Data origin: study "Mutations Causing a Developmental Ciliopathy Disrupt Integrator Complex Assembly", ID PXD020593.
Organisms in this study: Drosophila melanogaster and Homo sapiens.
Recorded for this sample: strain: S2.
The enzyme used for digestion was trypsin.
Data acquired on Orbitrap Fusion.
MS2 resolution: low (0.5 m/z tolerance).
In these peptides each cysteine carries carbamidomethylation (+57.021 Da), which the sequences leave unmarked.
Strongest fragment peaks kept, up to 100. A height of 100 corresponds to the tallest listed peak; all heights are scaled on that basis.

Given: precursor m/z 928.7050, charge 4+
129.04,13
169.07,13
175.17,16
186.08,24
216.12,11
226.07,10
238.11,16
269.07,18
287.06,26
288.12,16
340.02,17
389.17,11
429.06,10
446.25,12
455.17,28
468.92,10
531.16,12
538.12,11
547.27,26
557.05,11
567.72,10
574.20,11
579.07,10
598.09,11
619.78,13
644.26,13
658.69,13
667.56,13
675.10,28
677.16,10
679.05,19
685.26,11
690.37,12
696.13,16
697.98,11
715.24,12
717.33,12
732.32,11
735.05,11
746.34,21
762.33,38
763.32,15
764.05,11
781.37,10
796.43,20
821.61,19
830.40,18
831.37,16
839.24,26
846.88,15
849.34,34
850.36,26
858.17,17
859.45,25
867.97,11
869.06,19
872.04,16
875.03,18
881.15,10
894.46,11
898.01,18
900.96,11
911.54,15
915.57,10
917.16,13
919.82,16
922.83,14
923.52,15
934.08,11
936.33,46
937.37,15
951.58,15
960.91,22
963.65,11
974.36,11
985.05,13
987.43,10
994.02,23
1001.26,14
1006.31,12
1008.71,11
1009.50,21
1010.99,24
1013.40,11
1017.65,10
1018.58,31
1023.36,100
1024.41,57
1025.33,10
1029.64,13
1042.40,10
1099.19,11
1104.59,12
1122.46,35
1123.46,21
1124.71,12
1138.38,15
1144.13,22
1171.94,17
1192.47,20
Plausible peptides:
  ANTADGANTVQIHVTGGGAANNPASAQTVSSSSQTGTIR: 99%
Molecular formula: C149H247N51O60
Theoretical neutral mass: 3710.7844 Da
Matched intensity: 28%
Species: Drosophila melanogaster
Neutral mass: 3710.791 Da
Residues whose order the peaks leave open: A1-N2, A4-N8, T9-N21, N22-T28, S33-Q34
Ion assignments: 175.17 y1, 186.08 b2, 269.07 b3-18, 287.06 b3, 288.12 y2, 389.17 y3, 446.25 y4, 547.27 y5, 715.24 b8, 762.33 y7, 763.32 y7+i, 849.34 y8, 936.33 y9, 937.37 y9+i, 960.91 b21(2+), 1023.36 y10, 1122.46 y11, 1123.46 y11+i